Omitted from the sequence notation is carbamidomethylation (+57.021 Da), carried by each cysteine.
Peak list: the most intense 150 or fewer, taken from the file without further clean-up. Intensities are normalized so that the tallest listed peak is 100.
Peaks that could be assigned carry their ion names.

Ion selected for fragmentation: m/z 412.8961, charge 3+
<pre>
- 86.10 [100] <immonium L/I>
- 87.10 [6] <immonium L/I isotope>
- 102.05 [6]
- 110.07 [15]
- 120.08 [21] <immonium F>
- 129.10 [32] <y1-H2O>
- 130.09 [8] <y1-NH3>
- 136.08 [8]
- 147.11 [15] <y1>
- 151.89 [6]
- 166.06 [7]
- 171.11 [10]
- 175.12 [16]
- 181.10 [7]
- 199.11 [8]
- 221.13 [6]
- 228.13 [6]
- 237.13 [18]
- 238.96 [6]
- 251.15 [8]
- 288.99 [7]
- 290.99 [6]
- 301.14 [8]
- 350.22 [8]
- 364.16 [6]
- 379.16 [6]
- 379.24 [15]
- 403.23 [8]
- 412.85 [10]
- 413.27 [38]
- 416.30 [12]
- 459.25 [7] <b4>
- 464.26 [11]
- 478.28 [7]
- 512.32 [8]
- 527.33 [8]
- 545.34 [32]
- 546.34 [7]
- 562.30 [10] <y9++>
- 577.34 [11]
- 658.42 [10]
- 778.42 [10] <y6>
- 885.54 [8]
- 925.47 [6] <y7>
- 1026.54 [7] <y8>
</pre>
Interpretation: IPTFNFNQKK
Conf.: 99%
Elemental formula: C58H89N15O15
Theoretical neutral mass: 1235.6663 Da
Precursor error: +0.2 ppm
Share of listed intensity explained: 39%
Taxon: Bacillus atrophaeus
Observed mass: 1235.666 Da
Residues the ladder does not order: N5-K9
Probably mixed in: VHINILEIKR, 3+, precursor 412.26. Ions: 175.12 (y1), 237.13 (b2), 416.30 (y3), 464.26 (b4), 545.34 (y4), 577.34 (b5), 658.42 (y5)

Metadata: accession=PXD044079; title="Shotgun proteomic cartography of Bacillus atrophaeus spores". Biological source: Bacillus atrophaeus ATCC 9372. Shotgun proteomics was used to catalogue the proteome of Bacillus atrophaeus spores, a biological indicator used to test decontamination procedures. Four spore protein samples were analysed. Experimental condition: strain: ATCC 9372; material: spores; extract: SDS-PAGE single band, trypsin digest. The digest was prepared with trypsin. Data acquired on Q Exactive HF.